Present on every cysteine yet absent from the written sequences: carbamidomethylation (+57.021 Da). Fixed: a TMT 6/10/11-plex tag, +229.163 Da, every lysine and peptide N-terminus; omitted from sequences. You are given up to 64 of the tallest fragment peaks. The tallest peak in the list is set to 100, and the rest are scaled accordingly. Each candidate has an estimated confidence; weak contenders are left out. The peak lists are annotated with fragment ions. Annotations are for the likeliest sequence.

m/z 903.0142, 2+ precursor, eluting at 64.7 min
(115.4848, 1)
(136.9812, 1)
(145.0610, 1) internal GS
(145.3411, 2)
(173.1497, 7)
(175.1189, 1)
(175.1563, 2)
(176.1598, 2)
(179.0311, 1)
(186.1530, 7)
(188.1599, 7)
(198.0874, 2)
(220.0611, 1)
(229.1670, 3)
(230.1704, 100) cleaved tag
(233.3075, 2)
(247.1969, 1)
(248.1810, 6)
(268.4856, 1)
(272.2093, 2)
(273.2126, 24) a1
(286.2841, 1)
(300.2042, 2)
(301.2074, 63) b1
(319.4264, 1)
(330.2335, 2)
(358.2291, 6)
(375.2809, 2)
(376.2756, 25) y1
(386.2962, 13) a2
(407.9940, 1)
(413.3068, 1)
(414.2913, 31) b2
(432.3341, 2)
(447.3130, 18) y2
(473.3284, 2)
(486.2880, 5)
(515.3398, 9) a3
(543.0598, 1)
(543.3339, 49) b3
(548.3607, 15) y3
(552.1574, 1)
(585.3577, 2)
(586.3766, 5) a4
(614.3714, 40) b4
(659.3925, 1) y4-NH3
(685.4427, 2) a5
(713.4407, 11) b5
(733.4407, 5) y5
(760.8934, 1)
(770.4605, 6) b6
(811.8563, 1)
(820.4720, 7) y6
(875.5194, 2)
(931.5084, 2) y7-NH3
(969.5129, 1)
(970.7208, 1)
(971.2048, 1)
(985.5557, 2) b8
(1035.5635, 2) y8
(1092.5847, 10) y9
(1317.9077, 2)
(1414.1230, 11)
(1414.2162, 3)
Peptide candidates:
* AIEAVGSQSGQTAK 99%
Modified residues: only the fixed ones | Bond coverage: 11 of 13 | Residues whose order the peaks leave open: S7-Q8, G10-Q11

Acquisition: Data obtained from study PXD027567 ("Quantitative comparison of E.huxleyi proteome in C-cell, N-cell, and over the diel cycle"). The material is from Emiliania huxleyi. The protease here was trypsin. The peptide ions were fragmented by HCD; the mass spectrometer was Q Exactive HF.